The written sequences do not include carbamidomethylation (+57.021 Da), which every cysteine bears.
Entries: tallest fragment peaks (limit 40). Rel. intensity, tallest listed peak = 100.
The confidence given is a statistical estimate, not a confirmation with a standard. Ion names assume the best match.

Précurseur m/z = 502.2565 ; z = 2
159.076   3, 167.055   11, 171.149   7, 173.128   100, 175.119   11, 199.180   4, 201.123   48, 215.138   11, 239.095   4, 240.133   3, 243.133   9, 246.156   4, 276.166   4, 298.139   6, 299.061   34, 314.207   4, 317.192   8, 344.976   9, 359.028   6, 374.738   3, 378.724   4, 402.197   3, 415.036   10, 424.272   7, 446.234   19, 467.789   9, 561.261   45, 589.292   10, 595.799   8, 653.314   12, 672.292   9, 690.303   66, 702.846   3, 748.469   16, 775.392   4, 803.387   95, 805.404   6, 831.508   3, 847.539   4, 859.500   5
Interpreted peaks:
173.128  a2
175.119  y1
201.123  b2
215.138  int. LE-CO
243.133  int. LE
246.156  y2
314.207  b3
317.192  y3
402.197  y7++
446.234  y4
561.261  y5
672.292  y6-H2O
690.303  y6
803.387  y7
Proposed peptides:
#1 SLLEDEAAR - almost certain, 99%
Intensity explained: 69%; Cleavages seen: 7 of 8; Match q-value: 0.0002; Residues the ladder does not order: S1-L2

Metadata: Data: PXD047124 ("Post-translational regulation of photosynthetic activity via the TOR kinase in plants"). The sample originates from Nicotiana benthamiana. Proteins were proteolysed with trypsin. How were the spectra acquired? On Q Exactive, using HCD.